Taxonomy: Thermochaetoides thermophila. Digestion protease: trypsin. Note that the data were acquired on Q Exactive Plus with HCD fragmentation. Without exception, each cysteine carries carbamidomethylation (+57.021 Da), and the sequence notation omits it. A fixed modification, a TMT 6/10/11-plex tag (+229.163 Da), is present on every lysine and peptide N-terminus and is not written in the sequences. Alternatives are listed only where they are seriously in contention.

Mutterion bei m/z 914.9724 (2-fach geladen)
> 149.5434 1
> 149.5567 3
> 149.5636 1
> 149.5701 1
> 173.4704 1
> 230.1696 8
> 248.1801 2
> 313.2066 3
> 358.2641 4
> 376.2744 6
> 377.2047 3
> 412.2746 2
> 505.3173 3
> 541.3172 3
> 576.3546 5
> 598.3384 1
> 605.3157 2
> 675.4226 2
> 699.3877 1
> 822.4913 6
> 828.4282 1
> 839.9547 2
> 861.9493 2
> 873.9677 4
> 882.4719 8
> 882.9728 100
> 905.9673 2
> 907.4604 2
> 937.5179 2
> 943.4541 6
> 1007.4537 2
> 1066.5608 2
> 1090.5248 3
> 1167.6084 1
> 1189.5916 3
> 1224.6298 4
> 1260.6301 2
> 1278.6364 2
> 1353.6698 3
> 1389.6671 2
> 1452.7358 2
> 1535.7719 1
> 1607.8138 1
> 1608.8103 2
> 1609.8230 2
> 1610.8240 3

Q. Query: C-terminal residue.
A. Lysine, symbol K.

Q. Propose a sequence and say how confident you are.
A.
#1 M(+15.99)VEGTEDFVAEK [secure]

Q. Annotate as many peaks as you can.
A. 882.9728 = p-CH4SO++; 230.1696 = whole tag; 943.4541 = b7-CH4SO; 822.4913 = y5; 376.2744 = y1; 576.3546 = y3; 1224.6298 = y9; 358.2641 = y1-H2O; 541.3172 = b3-CH4SO; 505.3173 = y2; 1353.6698 = y10; 1090.5248 = b8-CH4SO; 1189.5916 = b9-CH4SO; 377.2047 = b1; 1007.4537 = b7; 675.4226 = y4; 937.5179 = y6; 1066.5608 = y7; 1452.7358 = y11; 1389.6671 = b11-CH4SO; 412.2746 = b2-CH4SO; 905.9673 = p-H2O++; 605.3157 = b3; 1260.6301 = b10-CH4SO; 828.4282 = b6-CH4SO; 1167.6084 = y8; 598.3384 = b4-CH4SO; 699.3877 = b5-CH4SO

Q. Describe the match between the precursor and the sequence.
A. Compared with the calculated m/z (914.9738), the error amounts to -1.5 ppm.